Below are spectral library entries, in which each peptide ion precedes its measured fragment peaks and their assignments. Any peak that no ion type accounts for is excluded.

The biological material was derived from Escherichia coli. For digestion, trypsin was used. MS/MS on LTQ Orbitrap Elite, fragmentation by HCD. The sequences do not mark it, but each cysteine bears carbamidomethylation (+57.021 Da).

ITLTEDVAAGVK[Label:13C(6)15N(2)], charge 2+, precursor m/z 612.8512
137.117   22 y1-H2O
155.128   15 y1
187.144   93 a2
197.128   35 b2-H2O
215.139   68 b2
310.215   15 b3-H2O
311.220   16 y3
382.259   14 y4
453.297   18 y5
496.788   15 y10-H2O++
540.306   33 b5-H2O
547.310   18 y11-H2O++
667.399   23 y7
796.424   43 y8
897.477   100 y9
1010.555   48 y10
How sure: almost certain

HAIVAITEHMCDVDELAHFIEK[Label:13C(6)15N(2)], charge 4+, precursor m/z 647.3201
102.055   11 Imm-E
110.071   100 Imm-H
120.081   12 Imm-F
137.116   19 y1-H2O
155.127   34 y1
157.134   15 AI-CO internal
181.109   29 a2
185.129   14 AI internal
185.165   15 IV-CO internal
209.104   93 b2
213.161   11 IV internal
266.160   11 y2-H2O
269.108   9 HM internal
284.171   15 y2
284.199   15 AIV internal
304.180   11 b3-H2O
322.187   28 b3
341.195   19 y5++
356.174   9 AHF internal
376.717   9 y6++
397.255   12 y3
421.260   16 b4
486.771   16 b9++
492.295   22 b5
544.323   23 y4
584.612   13 y14+++
681.391   26 y5
681.665   9 b18+++
681.999   14 b18+++ isotope
689.817   29 b12++
690.319   30 b12++ isotope
739.361   13 b13++
752.416   35 y6
796.861   27 b14++
797.369   29 b14++ isotope
835.471   19 b8
861.385   31 b15++
How sure: almost certain